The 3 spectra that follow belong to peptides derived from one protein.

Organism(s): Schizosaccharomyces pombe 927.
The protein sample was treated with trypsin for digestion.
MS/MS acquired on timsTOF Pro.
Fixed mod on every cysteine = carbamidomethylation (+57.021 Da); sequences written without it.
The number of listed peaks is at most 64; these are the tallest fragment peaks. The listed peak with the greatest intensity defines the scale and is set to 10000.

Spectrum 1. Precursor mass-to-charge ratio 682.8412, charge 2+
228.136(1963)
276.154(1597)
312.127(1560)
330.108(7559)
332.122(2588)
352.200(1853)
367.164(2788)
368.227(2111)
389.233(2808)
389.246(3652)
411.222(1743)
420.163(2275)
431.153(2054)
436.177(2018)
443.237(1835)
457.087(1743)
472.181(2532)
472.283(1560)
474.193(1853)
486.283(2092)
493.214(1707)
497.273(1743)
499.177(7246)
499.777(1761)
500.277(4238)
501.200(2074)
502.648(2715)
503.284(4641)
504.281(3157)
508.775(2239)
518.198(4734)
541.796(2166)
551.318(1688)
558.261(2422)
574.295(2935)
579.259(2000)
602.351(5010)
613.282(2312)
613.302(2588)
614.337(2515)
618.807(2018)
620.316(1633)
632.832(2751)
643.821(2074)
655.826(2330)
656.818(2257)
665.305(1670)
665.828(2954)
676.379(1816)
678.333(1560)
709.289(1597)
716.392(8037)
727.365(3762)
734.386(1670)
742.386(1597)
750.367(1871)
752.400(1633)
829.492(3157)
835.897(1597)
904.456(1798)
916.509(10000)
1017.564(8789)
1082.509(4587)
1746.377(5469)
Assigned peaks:
y2+ +EK	276.154
y3+ +L	389.246
y4+ +N	503.284
y5+ +V	602.351
y6+ +N	716.392
y7+ +L	829.492
y8+ +S	916.509
y9+ +T	1017.564
y9-H2O++	500.277
y10-NH3++	574.295
b3-H2O+	330.108
b4-H2O+	431.153
b5-H2O+	518.198
First choice: EAM[+15.9949]TSLNVNLEK
Estimated confidence: almost certain

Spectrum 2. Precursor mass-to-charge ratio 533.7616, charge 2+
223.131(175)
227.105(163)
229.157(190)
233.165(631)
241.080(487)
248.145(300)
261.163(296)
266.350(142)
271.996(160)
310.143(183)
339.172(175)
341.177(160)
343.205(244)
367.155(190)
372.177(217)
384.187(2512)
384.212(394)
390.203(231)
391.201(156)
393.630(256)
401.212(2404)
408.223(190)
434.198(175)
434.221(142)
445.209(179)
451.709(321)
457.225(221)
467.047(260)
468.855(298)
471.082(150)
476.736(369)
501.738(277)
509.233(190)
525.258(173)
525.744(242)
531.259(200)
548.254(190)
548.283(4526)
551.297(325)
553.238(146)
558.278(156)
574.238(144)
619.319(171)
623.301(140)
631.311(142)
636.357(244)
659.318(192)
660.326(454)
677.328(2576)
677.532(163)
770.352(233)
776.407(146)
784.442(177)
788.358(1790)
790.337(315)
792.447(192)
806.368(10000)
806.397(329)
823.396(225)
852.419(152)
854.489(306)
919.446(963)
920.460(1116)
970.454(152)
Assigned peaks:
y3+ +PER	401.212
y4+ +F	548.283
y5+ +E	677.328
y5++	339.172
y6+ +E	806.368
y7+ +L	919.446
b2+ +FL	261.163
b3+ +E	390.203
y3-NH3+	384.187
y4-NH3+	531.259
y5-H2O+	659.318
y6-H2O+	788.358
y7-NH3++	451.709
a2+	233.165
prec-NH3++	525.258
int. PE	227.105
int. LEE	372.177
First choice: FLEEFPER
Estimated confidence: almost certain

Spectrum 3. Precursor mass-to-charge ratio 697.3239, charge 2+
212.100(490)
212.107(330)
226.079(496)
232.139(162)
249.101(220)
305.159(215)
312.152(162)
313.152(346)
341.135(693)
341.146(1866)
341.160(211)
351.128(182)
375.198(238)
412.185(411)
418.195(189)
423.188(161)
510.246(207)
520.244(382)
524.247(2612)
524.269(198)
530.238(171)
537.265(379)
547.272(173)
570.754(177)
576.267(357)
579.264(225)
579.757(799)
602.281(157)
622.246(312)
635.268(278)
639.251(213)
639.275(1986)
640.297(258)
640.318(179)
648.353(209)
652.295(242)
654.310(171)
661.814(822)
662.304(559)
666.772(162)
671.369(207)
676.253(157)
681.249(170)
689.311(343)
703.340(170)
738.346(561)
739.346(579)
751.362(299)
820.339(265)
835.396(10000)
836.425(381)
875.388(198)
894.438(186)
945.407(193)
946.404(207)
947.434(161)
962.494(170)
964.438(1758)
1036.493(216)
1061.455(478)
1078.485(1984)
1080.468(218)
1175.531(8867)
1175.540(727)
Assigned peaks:
y2+ +GR	232.139
y4+ +YE	524.247
y5+ +D	639.275
y6+ +V	738.346
y7+ +P	835.396
y7++	418.195
y8+ +E	964.438
y9+ +N	1078.485
y10+ +P	1175.531
y11++ +F	661.814
y5-NH3+	622.246
y9-NH3+	1061.455
y10-H2O++	579.264
y10-NH3++	579.757
int. PNE	341.146
int. PNEPV	537.265
int. PNEPVD	652.295
First choice: AFPNEPVDYEGR
Estimated confidence: almost certain

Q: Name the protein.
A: Pheromone-processing carboxypeptidase kex1 (kex1, O60123).

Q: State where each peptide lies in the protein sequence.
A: AFPNEPVDYEGR (33-44), FLEEFPER (157-164), EAMTSLNVNLEK (312-323).

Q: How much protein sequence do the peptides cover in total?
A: 32 of 510 residues covered (6%).